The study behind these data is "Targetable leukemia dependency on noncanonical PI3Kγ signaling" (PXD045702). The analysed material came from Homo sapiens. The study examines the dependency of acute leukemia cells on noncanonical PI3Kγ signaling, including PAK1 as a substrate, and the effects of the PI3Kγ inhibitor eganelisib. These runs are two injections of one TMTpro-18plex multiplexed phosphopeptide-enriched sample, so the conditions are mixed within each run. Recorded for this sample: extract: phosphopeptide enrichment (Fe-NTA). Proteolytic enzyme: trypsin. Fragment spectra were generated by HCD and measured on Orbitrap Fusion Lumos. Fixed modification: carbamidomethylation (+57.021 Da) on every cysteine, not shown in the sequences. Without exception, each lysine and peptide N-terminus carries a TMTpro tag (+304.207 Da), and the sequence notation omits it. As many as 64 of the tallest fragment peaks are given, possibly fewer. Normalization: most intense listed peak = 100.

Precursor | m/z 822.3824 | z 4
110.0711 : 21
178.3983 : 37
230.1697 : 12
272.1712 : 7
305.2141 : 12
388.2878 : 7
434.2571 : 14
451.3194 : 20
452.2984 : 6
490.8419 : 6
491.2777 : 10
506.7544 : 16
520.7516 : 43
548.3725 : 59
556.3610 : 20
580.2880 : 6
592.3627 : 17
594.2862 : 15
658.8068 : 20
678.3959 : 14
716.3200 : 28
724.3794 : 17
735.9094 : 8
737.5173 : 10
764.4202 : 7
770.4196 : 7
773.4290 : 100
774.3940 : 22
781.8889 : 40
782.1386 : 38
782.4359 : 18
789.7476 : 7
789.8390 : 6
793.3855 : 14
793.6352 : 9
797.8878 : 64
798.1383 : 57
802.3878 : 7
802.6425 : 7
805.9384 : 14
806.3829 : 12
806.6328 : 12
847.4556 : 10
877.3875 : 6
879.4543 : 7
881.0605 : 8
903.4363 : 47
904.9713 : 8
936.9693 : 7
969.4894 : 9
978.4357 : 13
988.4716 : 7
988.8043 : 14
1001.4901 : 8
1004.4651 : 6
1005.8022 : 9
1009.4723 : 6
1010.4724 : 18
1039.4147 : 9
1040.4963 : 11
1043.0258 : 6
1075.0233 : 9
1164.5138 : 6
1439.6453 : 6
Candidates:
1) EGPGEEHFEDM[Oxidation]AS[Phospho]DEDMKPK	99%
Modified residues: oxidation on M11 and phosphorylation on S13 | Molecular formula: C118[13C]21H216N27[15N]6O51PS2 | Mass error: -0.7 ppm | Bonds covered: 15 of 19 | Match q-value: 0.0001 | Precursor neutral mass: 3285.500 Da
Identified fragments: {"parent-H3PO4⁴⁺": 797.89, "y2": 548.37, "parent-H3PO4⁴⁺ 13C": 798.14, "b6": 903.44, "b7²⁺": 520.75, "b10²⁺": 716.32, "b5": 774.39, "imm(H)": 110.07, "y4²⁺": 556.36, "b9²⁺": 658.81, "y1": 451.32, "b8²⁺": 594.29, "y9-H3PO4²⁺": 805.94, "y6²⁺": 678.40, "b1": 434.26, "whole tag": 305.21, "parent-CH4SO⁴⁺ 13C": 806.63, "parent-CH4SO⁴⁺": 806.38, "b7": 1040.50, "b2": 491.28, "y13-H3PO4²⁺": 1075.02, "b16-H3PO4²⁺": 1039.41, "y7²⁺": 735.91, "y12-H3PO4²⁺": 1001.49, "y10-H3PO4²⁺": 879.45, "y8-H3PO4²⁺": 770.42, "y11-H3PO4²⁺": 936.97, "b11²⁺": 789.84, "y3²⁺": 490.84}